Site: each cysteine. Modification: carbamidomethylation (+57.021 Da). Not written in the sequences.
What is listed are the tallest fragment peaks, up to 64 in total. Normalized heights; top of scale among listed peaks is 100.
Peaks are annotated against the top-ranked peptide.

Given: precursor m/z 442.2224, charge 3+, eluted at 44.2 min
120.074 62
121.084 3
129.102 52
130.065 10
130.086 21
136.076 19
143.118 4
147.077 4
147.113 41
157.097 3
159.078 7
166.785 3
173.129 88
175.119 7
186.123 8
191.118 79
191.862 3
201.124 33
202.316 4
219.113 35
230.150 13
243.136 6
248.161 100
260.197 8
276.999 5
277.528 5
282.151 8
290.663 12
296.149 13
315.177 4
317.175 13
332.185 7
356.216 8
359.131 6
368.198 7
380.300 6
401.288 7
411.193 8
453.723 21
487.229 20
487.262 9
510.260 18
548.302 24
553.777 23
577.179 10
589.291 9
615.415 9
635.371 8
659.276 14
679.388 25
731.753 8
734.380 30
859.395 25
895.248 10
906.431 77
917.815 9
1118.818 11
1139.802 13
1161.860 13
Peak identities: y1-H2O (129.10) | y1-NH3 (130.09) | y1 (147.11) | int. AS (159.08) | int. SL-CO (173.13) | int. GK (186.12) | a2 (191.12) | int. SL (201.12) | b2 (219.11) | y2-H2O (230.15) | y2 (248.16) | y8 2+ (453.72) | int. DWGK (487.23) | y9 2+ (510.26) | y5 (548.30) | y10 2+ (553.78) | y11 2+ (589.29) | y6 (734.38) | y8 (906.43)
Match: FASLGDWGKDTK
Conf.: almost certain, 99%
Also possible: none in contention
Precursor error: -0.4 ppm
Matched intensity: 63%
Backbone bonds with an ion: 8 of 11
Protein: Glideosome-associated protein 50 (GAP50, Q8I2X3)
Taxon: Plasmodium falciparum
Order not shown by the fragments: G5-D6, G8-D10

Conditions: Organism: Plasmodium falciparum 3D7. The study tests how inhibiting N-myristoyltransferase with IMP-1002 during schizogony affects protein myristoylation in synchronized blood-stage Plasmodium falciparum. Parasites were metabolically labelled with the myristic acid analogue YnMyr for 11 hours (34 to 45 hours post-invasion) in the presence of IMP-1002 or DMSO. Labelled proteins were click-tagged, enriched on neutravidin and quantified label-free, with 3 biological replicates each injected 3 times. Experimental condition: strain: 3D7; material: schizont-stage parasites (saponin-lysed infected erythrocytes); treatment: vehicle (DMSO); time: 11 hours labelling, 34 to 45 hours post-invasion; medium: RPMI 1640 with Albumax II; extract: YnMyr-labelled proteins, neutravidin enriched. Enzyme: trypsin. Acquired on Q Exactive.